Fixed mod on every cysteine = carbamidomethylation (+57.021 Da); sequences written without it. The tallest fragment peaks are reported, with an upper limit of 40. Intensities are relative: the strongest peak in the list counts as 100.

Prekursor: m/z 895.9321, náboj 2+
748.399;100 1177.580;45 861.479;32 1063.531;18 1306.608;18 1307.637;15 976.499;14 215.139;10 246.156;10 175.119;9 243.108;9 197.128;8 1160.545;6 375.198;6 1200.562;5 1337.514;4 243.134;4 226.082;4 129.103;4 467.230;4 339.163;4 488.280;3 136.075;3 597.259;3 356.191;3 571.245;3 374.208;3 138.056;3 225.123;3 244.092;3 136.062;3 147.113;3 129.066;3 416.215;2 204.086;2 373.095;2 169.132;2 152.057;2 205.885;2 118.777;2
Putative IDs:
- EINQENSDIPYLEAR: 0.99
PTMs: none | Chemical formula: C76H119N21O29 | Monoisotopic mass: 1789.8483 Da | Precursor mass error: +0.8 ppm | Explained intensity: 83% | Bonds covered: 11 of 14 | Protein's organism: Apis mellifera | Observed mass: 1789.850 Da
Fragment ions: immonium Y (136.075), y1 (175.119), a2 (215.139), b2-H2O (225.123), internal EN-H2O (226.082), internal NQ (243.108), b2 (243.134), internal EN (244.092), y2 (246.156), b3-H2O (339.163), internal INQ (356.191), internal IPY (374.208), y3 (375.198), b4-H2O (467.230), y4 (488.280), b5-NH3 (597.259), y6 (748.399), y7 (861.479), y8 (976.499), y9 (1063.531), y10-NH3 (1160.545), y10 (1177.580), y11 (1306.608)

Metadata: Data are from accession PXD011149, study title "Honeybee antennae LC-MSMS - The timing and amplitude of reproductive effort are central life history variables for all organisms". The specimen is from Apis mellifera. The protein sample was treated with trypsin for digestion. Acquired on Q Exactive.